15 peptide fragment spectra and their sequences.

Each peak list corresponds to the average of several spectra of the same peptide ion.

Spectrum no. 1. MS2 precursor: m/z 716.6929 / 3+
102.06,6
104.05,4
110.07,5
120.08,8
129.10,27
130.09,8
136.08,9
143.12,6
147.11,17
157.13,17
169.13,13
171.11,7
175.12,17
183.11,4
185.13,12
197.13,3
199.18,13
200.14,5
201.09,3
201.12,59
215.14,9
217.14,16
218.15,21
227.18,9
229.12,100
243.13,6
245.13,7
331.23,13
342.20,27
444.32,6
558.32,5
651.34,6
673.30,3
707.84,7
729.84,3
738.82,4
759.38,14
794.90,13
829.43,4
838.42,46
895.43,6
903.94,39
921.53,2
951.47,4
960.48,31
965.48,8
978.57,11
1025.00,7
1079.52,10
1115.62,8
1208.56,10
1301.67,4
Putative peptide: VEIMSASEGEHGGYKEIIAK (confident)
Interpreted peaks:
| m/z | ion |
|---|---|
| 229.12 | b2 |
| 201.12 | a2 |
| 838.42 | y16^2 |
| 903.94 | y17^2 |
| 960.48 | y18^2 |
| 129.10 | y1-H2O |
| 342.20 | b3 |
| 218.15 | y2 |
| 147.11 | y1 |
| 157.13 | internal IA-CO |
| 217.14 | internal IM-CO |
| 759.38 | y14^2 |
| 331.23 | y3 |
| 794.90 | y15^2 |
| 199.18 | internal II-CO |
| 185.13 | internal IA |
| 978.57 | y9 |
| 215.14 | internal EI-CO |
| 227.18 | internal II |
| 136.08 | immonium Y |
| 1115.62 | y10 |
| 130.09 | y1-NH3 |
| 245.13 | internal IM |
| 1025.00 | y19^2 |
| 444.32 | y4 |
| 243.13 | internal EI |
| 651.34 | y12^2 |
| 102.06 | immonium E |
| 110.07 | immonium H |
| 558.32 | y10^2 |
| 200.14 | y2-H2O |
| 1301.67 | y12 |
| 104.05 | immonium M |
| 951.47 | y18-H2O^2 |
| 921.53 | y8 |

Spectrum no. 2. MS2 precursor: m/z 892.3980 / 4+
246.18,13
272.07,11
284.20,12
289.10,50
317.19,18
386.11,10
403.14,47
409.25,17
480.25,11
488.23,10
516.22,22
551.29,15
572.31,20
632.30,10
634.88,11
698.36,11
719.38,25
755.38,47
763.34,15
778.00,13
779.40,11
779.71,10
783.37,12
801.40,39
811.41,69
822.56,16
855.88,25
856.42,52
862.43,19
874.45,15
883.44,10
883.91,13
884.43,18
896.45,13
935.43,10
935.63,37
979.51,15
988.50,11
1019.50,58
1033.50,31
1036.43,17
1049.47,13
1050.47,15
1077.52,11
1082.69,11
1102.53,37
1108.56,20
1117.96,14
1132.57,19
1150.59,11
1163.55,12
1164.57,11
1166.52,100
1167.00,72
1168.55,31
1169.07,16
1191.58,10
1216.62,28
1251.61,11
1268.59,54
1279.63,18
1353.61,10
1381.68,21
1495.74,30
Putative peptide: VGC[Carbamidomethyl]MLAMVPLYPYSC[Carbamidomethyl]NPDDVMFAQESMRER (probable)
Interpreted peaks:
| m/z | ion |
|---|---|
| 1166.52 | y19^2 |
| 1167.00 | y19^2 13C |
| 1495.74 | b13 |
| 855.88 | y14^2 |
| 862.43 | b8 |
| 1036.43 | y17^2 |
| 763.34 | b7 |
| 1117.96 | y18^2 |
| 778.00 | y19^3 |
| 988.50 | y8-H2O |
| 935.43 | y7 |
| 632.30 | b6 |

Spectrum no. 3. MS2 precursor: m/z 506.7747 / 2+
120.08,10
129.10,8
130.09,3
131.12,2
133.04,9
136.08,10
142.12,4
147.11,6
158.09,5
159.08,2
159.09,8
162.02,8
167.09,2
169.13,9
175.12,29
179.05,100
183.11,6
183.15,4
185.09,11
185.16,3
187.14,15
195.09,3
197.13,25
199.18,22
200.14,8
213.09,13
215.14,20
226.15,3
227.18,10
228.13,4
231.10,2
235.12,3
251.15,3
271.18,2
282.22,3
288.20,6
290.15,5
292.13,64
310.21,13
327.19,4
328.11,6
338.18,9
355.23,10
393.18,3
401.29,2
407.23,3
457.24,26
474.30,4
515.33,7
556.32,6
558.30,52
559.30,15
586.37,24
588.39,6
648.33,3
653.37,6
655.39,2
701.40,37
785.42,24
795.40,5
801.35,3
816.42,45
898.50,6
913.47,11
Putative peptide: VPDN[Deamidated]ANIIR (confident)
Interpreted peaks:
| m/z | ion |
|---|---|
| 816.42 | y7 |
| 701.40 | y6 |
| 175.12 | y1 |
| 457.24 | y8^2 |
| 197.13 | b2 |
| 586.37 | y5 |
| 913.47 | y8 |
| 169.13 | a2 |
| 515.33 | y4 |
| 328.11 | internal PDN[Deamidated] |
| 288.20 | y2 |
| 158.09 | y1-NH3 |
| 271.18 | y2-NH3 |
| 401.29 | y3 |

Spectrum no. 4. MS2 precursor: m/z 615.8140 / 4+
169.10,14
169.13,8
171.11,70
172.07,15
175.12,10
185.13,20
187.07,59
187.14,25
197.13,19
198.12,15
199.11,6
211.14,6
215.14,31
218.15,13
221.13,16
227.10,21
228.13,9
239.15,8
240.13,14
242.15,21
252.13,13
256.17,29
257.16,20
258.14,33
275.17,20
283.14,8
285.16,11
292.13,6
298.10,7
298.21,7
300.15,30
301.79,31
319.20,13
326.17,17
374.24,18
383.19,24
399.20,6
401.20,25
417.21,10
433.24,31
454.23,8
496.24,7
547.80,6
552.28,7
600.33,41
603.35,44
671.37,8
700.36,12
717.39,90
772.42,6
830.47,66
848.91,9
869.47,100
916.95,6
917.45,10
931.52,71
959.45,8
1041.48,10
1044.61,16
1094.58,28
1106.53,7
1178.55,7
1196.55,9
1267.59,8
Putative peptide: VAALLC[Carbamidomethyl]HDTFTHPQPTAPEVQK (probable)
Interpreted peaks:
| m/z | ion |
|---|---|
| 869.47 | y8 |
| 171.11 | b2 |
| 600.33 | y5 |
| 258.14 | y2-NH3 |
| 256.17 | internal AAL |
| 1094.58 | y10 |
| 242.15 | b3 |
| 257.16 | y2-H2O |
| 275.17 | y2 |
| 374.24 | y3 |
| 326.17 | internal PEV |
| 917.45 | y16^2 13C |
| 454.23 | internal PEVQ |
| 671.37 | y6 |
| 496.24 | internal PTAPE |
| 298.21 | internal ALL |
| 916.95 | y16^2 |
| 547.80 | y10^2 |
| 772.42 | y7 |

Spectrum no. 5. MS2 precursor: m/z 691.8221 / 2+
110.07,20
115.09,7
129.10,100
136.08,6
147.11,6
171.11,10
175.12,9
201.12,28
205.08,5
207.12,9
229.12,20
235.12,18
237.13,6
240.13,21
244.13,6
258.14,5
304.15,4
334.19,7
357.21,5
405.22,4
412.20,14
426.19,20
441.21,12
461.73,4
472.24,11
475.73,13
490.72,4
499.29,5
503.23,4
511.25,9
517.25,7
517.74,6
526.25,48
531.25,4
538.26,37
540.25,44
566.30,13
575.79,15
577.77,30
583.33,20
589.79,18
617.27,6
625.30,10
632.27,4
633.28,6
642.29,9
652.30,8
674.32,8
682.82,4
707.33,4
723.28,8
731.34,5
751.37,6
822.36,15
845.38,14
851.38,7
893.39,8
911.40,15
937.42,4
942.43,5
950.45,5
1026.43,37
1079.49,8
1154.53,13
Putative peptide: VEKN[Deamidated]C[Carbamidomethyl]VNPHVAD (confident)
Interpreted peaks:
| m/z | ion |
|---|---|
| 540.25 | b9^2 |
| 1026.43 | y9 |
| 538.26 | y5 |
| 577.77 | y10^2 |
| 201.12 | a2 |
| 240.13 | internal EK-H2O |
| 110.07 | immonium H |
| 229.12 | b2 |
| 235.12 | internal PH |
| 589.79 | b10^2 |
| 911.40 | y8 |
| 845.38 | b7 |
| 1154.53 | y10 |
| 441.21 | y4 |
| 472.24 | b4 |
| 171.11 | internal VA |
| 625.30 | b11^2 |
| 207.12 | internal PH-CO |
| 642.29 | y11^2 |
| 652.30 | y6 |
| 1079.49 | b9 |
| 893.39 | y8-H2O |
| 334.19 | internal PHV |
| 237.13 | internal HV |
| 633.28 | y11-H2O^2 |
| 244.13 | internal KN[Deamidated] |
| 751.37 | y7 |
| 258.14 | internal EK |
| 357.21 | b3 |
| 205.08 | y2 |
| 731.34 | b6 |
| 942.43 | b8 |
| 531.25 | b9-H2O^2 |
| 682.82 | parent-H2O^2 |
| 632.27 | b5 |
| 503.23 | internal KN[Deamidated]C[Carbamidomethyl]V |
| 405.22 | internal PHVA |
| 304.15 | y3 |

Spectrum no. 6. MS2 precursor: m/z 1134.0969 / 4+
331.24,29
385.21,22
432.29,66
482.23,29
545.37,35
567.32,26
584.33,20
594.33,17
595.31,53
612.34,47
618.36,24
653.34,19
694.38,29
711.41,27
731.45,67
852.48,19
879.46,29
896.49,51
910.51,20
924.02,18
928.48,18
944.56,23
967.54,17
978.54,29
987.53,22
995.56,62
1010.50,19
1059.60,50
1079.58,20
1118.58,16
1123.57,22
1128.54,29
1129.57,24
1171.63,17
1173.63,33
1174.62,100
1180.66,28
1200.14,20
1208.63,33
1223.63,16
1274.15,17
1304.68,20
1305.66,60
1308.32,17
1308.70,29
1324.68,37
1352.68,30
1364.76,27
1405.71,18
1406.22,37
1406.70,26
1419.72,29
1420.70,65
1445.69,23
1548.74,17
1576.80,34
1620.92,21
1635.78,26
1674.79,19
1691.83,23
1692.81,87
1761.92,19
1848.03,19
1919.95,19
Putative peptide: VGVENLVNAVPQLKDIANVKGEQVVNIGSQDMN[Deamidated]DNVWLTLAK (confident)
Interpreted peaks:
| m/z | ion |
|---|---|
| 1174.62 | y10 |
| 1692.81 | y15 |
| 731.45 | y6 |
| 432.29 | y4 |
| 1420.70 | y12 |
| 995.56 | b10 |
| 1305.66 | y11 |
| 595.31 | b6-NH3 |
| 896.49 | b9 |
| 1059.60 | y9 |
| 612.34 | b6 |
| 545.37 | y5 |
| 331.24 | y3 |
| 978.54 | b10-NH3 |
| 482.23 | b5-NH3 |
| 879.46 | b9-NH3 |
| 694.38 | b7-NH3 |
| 711.41 | b7 |
| 1364.76 | b26^2 |
| 1635.78 | y14 |
| 944.56 | y8 |
| 385.21 | b4 |
| 1123.57 | y20^2 |
| 1674.79 | y15-H2O |
| 1919.95 | y17 |
| 653.34 | y11^2 |
| 594.33 | b6-H2O |
| 1548.74 | y13 |

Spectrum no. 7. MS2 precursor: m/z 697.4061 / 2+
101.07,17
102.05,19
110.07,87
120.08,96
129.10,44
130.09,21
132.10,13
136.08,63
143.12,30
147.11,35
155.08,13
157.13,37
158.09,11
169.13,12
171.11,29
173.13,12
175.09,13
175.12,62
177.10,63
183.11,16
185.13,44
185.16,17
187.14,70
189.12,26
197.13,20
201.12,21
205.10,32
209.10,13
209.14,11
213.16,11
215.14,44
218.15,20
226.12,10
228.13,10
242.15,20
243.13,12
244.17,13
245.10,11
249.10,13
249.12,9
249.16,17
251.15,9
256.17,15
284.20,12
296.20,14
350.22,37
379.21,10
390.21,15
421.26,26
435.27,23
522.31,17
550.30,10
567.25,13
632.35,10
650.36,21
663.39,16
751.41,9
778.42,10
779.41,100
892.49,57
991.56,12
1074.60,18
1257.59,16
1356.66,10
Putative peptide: VLHATQELVTLGL (confident)
Interpreted peaks:
| m/z | ion |
|---|---|
| 779.41 | b7 |
| 110.07 | immonium H |
| 892.49 | b8 |
| 350.22 | b3 |
| 171.11 | y2-H2O |
| 421.26 | b4 |
| 189.12 | y2 |
| 650.36 | b6 |
| 102.05 | immonium E |
| 1074.60 | b10-H2O |
| 101.07 | immonium Q |
| 522.31 | b5 |
| 185.16 | a2 |
| 390.21 | b7^2 |
| 132.10 | y1 |
| 991.56 | b9 |
| 284.20 | y3-H2O |
| 213.16 | b2 |
| 632.35 | b6-H2O |
| 751.41 | a7 |

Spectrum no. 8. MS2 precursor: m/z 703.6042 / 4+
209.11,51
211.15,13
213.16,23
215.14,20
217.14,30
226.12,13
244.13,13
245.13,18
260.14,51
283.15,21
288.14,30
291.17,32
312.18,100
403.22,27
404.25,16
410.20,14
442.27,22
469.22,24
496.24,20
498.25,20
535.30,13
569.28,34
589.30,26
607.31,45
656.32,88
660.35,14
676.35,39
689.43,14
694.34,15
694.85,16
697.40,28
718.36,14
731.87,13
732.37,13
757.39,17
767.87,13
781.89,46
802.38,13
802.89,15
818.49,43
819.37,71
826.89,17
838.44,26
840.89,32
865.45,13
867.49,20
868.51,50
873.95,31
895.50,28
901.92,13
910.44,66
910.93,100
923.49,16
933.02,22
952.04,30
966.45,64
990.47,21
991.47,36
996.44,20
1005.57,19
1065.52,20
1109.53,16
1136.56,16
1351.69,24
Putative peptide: VIEKNKYELSDNELAVFYSAADHR (probable)
Interpreted peaks:
| m/z | ion |
|---|---|
| 312.18 | y2 |
| 656.32 | y6 |
| 966.45 | y8 |
| 781.89 | b13^2 |
| 569.28 | y5 |
| 873.95 | b15^2 |
| 838.44 | b14^2 |
| 213.16 | b2 |
| 1065.52 | y9 |
| 498.25 | y4 |
| 1136.56 | y10 |
| 923.49 | b16^2 |
| 410.20 | y7^2 |
| 660.35 | b11^2 |
| 865.45 | b15-NH3^2 |

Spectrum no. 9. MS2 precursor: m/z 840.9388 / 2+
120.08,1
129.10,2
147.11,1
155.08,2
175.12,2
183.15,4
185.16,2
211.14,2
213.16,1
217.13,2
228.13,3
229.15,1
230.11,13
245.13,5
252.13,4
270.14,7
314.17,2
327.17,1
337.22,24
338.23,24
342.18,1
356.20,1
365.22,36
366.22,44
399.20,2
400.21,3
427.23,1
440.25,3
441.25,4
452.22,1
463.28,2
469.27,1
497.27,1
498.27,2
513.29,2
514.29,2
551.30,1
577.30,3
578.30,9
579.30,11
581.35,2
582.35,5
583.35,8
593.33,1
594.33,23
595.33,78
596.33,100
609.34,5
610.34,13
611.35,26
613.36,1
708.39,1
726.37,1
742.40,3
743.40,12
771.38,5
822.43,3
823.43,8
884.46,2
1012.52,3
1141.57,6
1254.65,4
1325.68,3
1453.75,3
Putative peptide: VQQAIEQLGYVYNR (probable)
Interpreted peaks:
| m/z | ion |
|---|---|
| 1141.57 | y9 |
| 771.38 | y6 |
| 1254.65 | y10 |
| 1325.68 | y11 |
| 1012.52 | y8 |
| 228.13 | b2 |
| 1453.75 | y12 |
| 884.46 | y7 |
| 175.12 | y1 |
| 356.20 | b3 |
| 452.22 | y3 |
| 427.23 | b4 |
| 551.30 | y4 |

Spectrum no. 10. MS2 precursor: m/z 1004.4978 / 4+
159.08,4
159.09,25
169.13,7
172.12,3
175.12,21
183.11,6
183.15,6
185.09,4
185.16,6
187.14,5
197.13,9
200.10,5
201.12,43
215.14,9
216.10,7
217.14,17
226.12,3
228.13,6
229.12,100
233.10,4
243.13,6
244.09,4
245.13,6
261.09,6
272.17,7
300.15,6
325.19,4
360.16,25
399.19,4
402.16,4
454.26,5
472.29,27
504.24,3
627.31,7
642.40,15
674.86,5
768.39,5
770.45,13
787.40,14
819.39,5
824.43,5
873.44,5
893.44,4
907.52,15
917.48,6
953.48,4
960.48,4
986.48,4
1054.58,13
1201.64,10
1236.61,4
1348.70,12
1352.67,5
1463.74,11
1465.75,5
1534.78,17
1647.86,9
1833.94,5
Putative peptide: VEMLSTGDEVLHGQIVDTN[Deamidated]AAWLADFFFHQGLPLSR (probable)
Interpreted peaks:
| m/z | ion |
|---|---|
| 229.12 | b2 |
| 201.12 | a2 |
| 472.29 | y4 |
| 360.16 | b3 |
| 159.09 | immonium W |
| 175.12 | y1 |
| 217.14 | internal ML-CO |
| 1534.78 | y13 |
| 907.52 | y8 |
| 642.40 | y6 |
| 1054.58 | y9 |
| 770.45 | y7 |
| 1348.70 | y11 |
| 1463.74 | y12 |
| 1201.64 | y10 |
| 1647.86 | y14 |
| 300.15 | internal LAD |
| 917.48 | y15^2 |
| 245.13 | internal ML |
| 228.13 | y4-NH3^2 |
| 261.09 | internal EM |
| 454.26 | y8^2 |
| 674.86 | y11^2 |
| 1833.94 | y15 |
| 1352.67 | y24^2 |
| 824.43 | y14^2 |
| 159.08 | internal TG |
| 233.10 | internal EM-CO |

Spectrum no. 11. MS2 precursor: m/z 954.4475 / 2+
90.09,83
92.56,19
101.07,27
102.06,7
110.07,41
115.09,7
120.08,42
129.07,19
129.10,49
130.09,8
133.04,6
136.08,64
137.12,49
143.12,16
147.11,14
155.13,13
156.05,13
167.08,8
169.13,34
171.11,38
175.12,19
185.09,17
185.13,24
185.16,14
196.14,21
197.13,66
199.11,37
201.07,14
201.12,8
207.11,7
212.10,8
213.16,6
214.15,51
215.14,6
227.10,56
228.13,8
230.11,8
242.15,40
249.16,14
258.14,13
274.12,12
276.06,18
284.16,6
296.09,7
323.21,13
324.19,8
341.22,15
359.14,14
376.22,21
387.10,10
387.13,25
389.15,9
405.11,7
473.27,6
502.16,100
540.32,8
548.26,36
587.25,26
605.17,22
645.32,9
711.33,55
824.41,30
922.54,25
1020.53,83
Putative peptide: VACPEC[Carbamidomethyl]DIPVIYGDTQK (confident)
Interpreted peaks:
| m/z | ion |
|---|---|
| 502.16 | internal PEC[Carbamidomethyl]D |
| 1020.53 | y9 |
| 136.08 | immonium Y |
| 711.33 | y6 |
| 129.10 | y1-H2O |
| 171.11 | b2 |
| 548.26 | y5 |
| 824.41 | y7 |
| 101.07 | immonium Q |
| 387.13 | internal PEC[Carbamidomethyl] |
| 376.22 | y3 |
| 143.12 | a2 |
| 147.11 | y1 |
| 258.14 | y2-NH3 |
| 274.12 | b3 |
| 387.10 | internal EC[Carbamidomethyl]D-H2O |
| 389.15 | internal C[Carbamidomethyl]DI |
| 645.32 | internal PVIYGD |
| 130.09 | y1-NH3 |
| 102.06 | immonium E |
| 405.11 | internal EC[Carbamidomethyl]D |
| 133.04 | immonium C(cam) |
| 473.27 | internal PVIY |

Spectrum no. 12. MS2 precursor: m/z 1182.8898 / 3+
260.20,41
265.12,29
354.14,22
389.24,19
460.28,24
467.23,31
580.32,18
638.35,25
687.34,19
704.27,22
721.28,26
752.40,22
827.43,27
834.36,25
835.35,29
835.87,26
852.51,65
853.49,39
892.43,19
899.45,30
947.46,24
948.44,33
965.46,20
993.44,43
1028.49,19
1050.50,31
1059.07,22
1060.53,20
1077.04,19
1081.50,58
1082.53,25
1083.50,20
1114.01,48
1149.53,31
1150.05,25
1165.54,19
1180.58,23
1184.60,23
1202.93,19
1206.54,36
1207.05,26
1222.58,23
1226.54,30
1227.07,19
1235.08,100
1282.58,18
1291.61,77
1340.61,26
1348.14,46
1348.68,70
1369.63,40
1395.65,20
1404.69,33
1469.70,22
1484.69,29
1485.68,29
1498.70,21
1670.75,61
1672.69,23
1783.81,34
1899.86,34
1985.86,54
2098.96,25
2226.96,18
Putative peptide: TYGSNSELLLGNAGAISDLGEN[Deamidated]FGHEFYEAELK (confident)
Interpreted peaks:
| m/z | ion |
|---|---|
| 1235.08 | y23^2 |
| 1291.61 | y24^2 |
| 1670.75 | y14 |
| 1985.86 | y17 |
| 1114.01 | y20^2 |
| 1348.14 | y25^2 |
| 993.44 | y17^2 |
| 260.20 | y2 |
| 1369.63 | y11 |
| 1206.54 | y22^2 |
| 1783.81 | y15 |
| 1404.69 | y26^2 |
| 948.44 | b9-NH3 |
| 1149.53 | y21^2 |
| 899.45 | y7 |
| 1226.54 | y23-NH3^2 |
| 1485.68 | y12 13C |
| 1484.69 | y12 |
| 835.35 | b8-NH3 |
| 265.12 | b2 |
| 1207.05 | y22^2 13C |
| 835.87 | y14^2 |
| 721.28 | b7-H2O |
| 834.36 | b8-H2O |
| 1150.05 | y21^2 13C |
| 2098.96 | y18 |
| 460.28 | y4 |
| 947.46 | b9-H2O |
| 1222.58 | y10 |
| 752.40 | y6 |
| 1395.65 | y26-H2O^2 |
| 1060.53 | b10-H2O |
| 965.46 | b9 |
| 1165.54 | y9 |
| 1028.49 | y8 |
| 892.43 | y15^2 |
| 389.24 | y3 |
| 2226.96 | y20 |
| 1282.58 | y24-H2O^2 |

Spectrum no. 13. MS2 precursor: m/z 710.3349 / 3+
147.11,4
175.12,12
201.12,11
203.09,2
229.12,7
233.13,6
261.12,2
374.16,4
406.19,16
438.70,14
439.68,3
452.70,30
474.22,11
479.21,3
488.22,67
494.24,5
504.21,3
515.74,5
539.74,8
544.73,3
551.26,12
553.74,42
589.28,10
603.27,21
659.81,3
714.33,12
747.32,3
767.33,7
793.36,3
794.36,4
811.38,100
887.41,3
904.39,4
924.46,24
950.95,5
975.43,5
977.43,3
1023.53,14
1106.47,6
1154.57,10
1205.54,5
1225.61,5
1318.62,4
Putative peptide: VEGAHSGEHAMVLPYGSTMR (confident)
Interpreted peaks:
| m/z | ion |
|---|---|
| 811.38 | y7 |
| 488.22 | b10^2 |
| 553.74 | b11^2 |
| 452.70 | b9^2 |
| 924.46 | y8 |
| 603.27 | b12^2 |
| 406.19 | y7^2 |
| 1023.53 | y9 |
| 714.33 | y6 |
| 551.26 | y5 |
| 175.12 | y1 |
| 201.12 | a2 |
| 1154.57 | y10 |
| 229.12 | b2 |
| 767.33 | b8 |
| 233.13 | internal PY-CO |
| 1106.47 | b11 |
| 975.43 | b10 |
| 1205.54 | b12 |
| 494.24 | b5 |
| 950.95 | y18^2 |
| 1225.61 | y11 |
| 794.36 | y7-NH3 |
| 1318.62 | b13 |
| 904.39 | b9 |
| 479.21 | b10-H2O^2 |
| 544.73 | b11-H2O^2 |
| 659.81 | b13^2 |
| 793.36 | y7-H2O |
| 261.12 | internal PY |
| 203.09 | internal AM |

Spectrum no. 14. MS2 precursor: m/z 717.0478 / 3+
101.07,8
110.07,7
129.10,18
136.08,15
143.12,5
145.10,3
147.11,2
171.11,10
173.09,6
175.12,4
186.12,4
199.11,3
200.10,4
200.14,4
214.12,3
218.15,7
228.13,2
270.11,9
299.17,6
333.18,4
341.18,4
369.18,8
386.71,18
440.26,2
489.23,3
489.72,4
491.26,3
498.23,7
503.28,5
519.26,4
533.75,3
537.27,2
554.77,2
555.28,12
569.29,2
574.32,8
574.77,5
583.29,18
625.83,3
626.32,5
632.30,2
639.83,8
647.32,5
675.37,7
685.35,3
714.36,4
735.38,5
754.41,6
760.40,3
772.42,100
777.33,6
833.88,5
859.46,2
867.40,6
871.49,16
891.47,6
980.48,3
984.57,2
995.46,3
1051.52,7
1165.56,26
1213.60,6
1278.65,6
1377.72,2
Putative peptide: VAQGYKPSGYNIVPTAGLDAK (confident)
Interpreted peaks:
| m/z | ion |
|---|---|
| 772.42 | y8 |
| 1165.56 | b11 |
| 386.71 | y8^2 |
| 129.10 | y1-H2O |
| 583.29 | b11^2 |
| 871.49 | y9 |
| 136.08 | immonium Y |
| 555.28 | internal PTAGLD |
| 171.11 | b2 |
| 101.07 | immonium Q |
| 574.32 | y6 |
| 639.83 | b12^2 |
| 1051.52 | b10 |
| 218.15 | y2 |
| 675.37 | y7 |
| 173.09 | internal TA |
| 299.17 | b3 |
| 1278.65 | b12 |
| 754.41 | y8-H2O |
| 143.12 | a2 |
| 503.28 | y5 |
| 574.77 | b11-NH3^2 |
| 519.26 | b5 |
| 200.10 | internal AQ |
| 200.14 | y2-H2O |
| 333.18 | y3 |
| 199.11 | internal PT |
| 145.10 | internal TA-CO |
| 491.26 | a5 |
| 632.30 | internal PSGYNI |
| 147.11 | y1 |
| 228.13 | internal NI |
| 1377.72 | b13 |
| 440.26 | internal PTAGL |
| 984.57 | y10 |

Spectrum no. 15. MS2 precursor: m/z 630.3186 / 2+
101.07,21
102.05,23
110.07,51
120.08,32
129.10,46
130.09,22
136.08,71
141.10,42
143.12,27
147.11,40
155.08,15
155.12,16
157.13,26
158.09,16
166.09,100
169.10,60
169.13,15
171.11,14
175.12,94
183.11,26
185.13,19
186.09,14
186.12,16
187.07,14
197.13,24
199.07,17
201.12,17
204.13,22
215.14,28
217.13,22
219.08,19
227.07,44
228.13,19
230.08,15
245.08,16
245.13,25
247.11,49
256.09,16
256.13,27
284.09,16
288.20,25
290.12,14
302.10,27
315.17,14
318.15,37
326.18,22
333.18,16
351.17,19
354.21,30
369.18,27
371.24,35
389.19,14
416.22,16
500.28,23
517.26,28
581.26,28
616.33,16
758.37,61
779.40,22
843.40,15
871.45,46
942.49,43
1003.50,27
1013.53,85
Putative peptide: VM[Oxidation]AAIEEEPVR (confident)
Interpreted peaks:
| m/z | ion |
|---|---|
| 175.12 | y1 |
| 1013.53 | y9 |
| 758.37 | y6 |
| 247.11 | b2 |
| 871.45 | y7 |
| 942.49 | y8 |
| 318.15 | b3 |
| 371.24 | y3 |
| 354.21 | y3-NH3 |
| 183.11 | b2-CH4SO |
| 102.05 | immonium E |
| 500.28 | y4 |
| 158.09 | y1-NH3 |
| 315.17 | y5^2 |
| 290.12 | internal M[Oxidation]AA |
| 389.19 | b4 |

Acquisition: The material is from Escherichia coli. Precursors were fragmented using HCD.